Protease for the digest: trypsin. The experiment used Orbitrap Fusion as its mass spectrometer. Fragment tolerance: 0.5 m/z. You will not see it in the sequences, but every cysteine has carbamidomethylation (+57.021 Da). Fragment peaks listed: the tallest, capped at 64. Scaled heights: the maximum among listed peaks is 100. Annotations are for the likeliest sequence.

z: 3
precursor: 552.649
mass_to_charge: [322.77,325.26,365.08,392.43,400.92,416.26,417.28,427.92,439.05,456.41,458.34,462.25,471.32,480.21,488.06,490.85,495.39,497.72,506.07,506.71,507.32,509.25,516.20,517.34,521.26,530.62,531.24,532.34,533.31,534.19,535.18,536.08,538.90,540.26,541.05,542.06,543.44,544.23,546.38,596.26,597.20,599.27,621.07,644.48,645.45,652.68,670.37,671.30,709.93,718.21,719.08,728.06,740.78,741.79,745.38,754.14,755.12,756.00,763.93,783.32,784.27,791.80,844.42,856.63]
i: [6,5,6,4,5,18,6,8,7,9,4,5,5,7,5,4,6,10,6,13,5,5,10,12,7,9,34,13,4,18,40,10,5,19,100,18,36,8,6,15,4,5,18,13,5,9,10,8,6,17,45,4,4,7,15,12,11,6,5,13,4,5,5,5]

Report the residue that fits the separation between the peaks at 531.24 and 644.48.
The two peaks differ by 113.24; this matches leucine or isoleucine (L/I), residue mass 113.08.

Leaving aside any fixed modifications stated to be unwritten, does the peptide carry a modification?
None to report.

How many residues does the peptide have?
15 residues in total.

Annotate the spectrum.
416.26 is y(4), 417.28 is y(4) iso1, 456.41 is b(8) 2+, 497.72 is b(9)-H2O 2+, 506.71 is b(9) 2+, 531.24 is y(5), 532.34 is y(5) iso1, 599.27 is b(5), 621.07 is b(11) 2+, 644.48 is y(6), 645.45 is y(6) iso1, 670.37 is b(6), 745.38 is y(7), 783.32 is b(7), 784.27 is b(7) iso1

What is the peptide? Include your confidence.
KDLIEALQTLDGALR
Confidence in the match: 0.99

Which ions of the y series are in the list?
y4, y5, y6 and y7.

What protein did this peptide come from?
glutathione transferase (KP509_20G007100, A0A8T2SFS0), residues 130 to 144.

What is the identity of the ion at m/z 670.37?
Identity of m/z 670.37: b(6) - the first 6 residues (KDLIEA), charge 1+.

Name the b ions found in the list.
b5, b6, b7, b8, b9 and b11.